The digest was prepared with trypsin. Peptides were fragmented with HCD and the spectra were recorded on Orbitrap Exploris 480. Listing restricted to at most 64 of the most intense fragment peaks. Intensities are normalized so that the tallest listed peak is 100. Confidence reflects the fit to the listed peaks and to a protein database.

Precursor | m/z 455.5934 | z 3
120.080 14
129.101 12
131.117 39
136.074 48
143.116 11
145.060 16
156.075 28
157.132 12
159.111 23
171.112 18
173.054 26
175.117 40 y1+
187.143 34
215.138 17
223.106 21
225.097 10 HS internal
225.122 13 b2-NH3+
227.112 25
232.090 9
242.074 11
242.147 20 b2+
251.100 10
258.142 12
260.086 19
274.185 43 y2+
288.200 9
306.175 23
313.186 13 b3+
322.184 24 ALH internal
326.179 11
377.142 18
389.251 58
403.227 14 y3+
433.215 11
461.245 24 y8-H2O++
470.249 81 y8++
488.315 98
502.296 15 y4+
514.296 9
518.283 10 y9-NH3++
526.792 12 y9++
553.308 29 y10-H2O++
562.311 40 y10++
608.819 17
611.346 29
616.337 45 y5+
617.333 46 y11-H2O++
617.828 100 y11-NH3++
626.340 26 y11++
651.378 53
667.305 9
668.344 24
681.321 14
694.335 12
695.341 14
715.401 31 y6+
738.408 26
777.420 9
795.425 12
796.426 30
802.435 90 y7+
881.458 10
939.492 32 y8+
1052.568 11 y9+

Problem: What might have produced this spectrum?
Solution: IQALHSVNVEVR
Assignment confidence: 99%
Probably co-isolated: DGSYVTLR [z=2] - 173.054 -> b2+, 260.086 -> b3+, 288.200 -> y2+, 389.251 -> y3+, 488.315 -> y4+, 651.378 -> y5+, 738.408 -> y6+, 795.425 -> y7+